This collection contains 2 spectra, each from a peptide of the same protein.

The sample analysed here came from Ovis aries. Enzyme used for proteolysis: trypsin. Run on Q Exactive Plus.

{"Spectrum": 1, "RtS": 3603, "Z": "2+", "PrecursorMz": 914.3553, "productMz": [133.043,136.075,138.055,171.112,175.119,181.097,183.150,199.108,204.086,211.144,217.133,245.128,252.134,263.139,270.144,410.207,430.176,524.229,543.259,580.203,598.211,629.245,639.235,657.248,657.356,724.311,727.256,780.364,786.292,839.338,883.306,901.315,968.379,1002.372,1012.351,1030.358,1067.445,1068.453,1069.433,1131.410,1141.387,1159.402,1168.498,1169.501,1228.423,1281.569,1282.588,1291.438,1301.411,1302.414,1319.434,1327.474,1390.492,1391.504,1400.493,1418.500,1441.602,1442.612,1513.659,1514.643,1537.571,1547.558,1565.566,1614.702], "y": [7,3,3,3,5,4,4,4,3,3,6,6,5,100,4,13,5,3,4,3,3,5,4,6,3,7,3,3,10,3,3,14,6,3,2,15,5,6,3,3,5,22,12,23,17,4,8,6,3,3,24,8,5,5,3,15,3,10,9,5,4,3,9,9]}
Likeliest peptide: SSEESHEDEEC[Carbamidomethyl]VFPF
Est. probability: 99%
Fragment annotation:
immonium C(cam) 133.043
y2-H2O 245.128
y2 263.139
y3 410.207
b10²⁺ 580.203
b6-H2O 639.235
b6 657.248
b7 786.292
b8-H2O 883.306
b8 901.315
b9-H2O 1012.351
b9 1030.358
a10 1131.410
b10-H2O 1141.387
b10 1159.402
a11 1291.438
b11-H2O 1301.411
b11-H2O M+1 1302.414
b11 1319.434
b12-H2O 1400.493
b12 1418.500
a13 1537.571
b13-H2O 1547.558
b13 1565.566

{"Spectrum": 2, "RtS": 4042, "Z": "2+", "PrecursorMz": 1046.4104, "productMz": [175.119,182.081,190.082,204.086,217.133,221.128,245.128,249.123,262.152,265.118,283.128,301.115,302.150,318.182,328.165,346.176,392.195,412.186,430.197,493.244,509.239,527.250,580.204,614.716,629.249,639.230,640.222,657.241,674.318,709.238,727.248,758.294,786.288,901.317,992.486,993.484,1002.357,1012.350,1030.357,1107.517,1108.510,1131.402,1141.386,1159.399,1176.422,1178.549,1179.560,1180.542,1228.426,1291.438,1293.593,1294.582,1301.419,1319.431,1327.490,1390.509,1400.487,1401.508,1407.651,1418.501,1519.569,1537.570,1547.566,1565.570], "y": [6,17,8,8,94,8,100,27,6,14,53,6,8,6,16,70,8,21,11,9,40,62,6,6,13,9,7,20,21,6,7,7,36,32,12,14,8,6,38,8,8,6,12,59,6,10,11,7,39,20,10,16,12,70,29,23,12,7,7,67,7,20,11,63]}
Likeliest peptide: SSEESHEDEEC[Carbamidomethyl]VFPFTY
Est. probability: 99%
Fragment annotation:
y1 182.081
FP-CO internal 217.133
FT-CO internal 221.128
FP internal 245.128
FT internal 249.123
y2-H2O 265.118
y2 283.128
PFT-H2O internal 328.165
PFT internal 346.176
FPF internal 392.195
y3-H2O 412.186
y3 430.197
FPFT internal 493.244
y4-H2O 509.239
y4 527.250
b10²⁺ 580.204
a6 629.249
b6-H2O 639.230
b6 657.241
y5 674.318
a7 758.294
b7 786.288
b8 901.317
a9 1002.357
b9-H2O 1012.350
b9 1030.357
a10 1131.402
b10-H2O 1141.386
b10 1159.399
a11 1291.438
b11-H2O 1301.419
b11 1319.431
a12 1390.509
b12-H2O 1400.487
b12 1418.501
a13 1537.570
b13-H2O 1547.566
b13 1565.570

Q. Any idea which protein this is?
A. Binder of sperm 1 (rsvp14, B7VBV2).

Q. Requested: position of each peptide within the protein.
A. SSEESHEDEECVFPF (34-48), SSEESHEDEECVFPFTY (34-50).

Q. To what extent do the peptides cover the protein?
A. 17 of 129 residues; coverage 13%.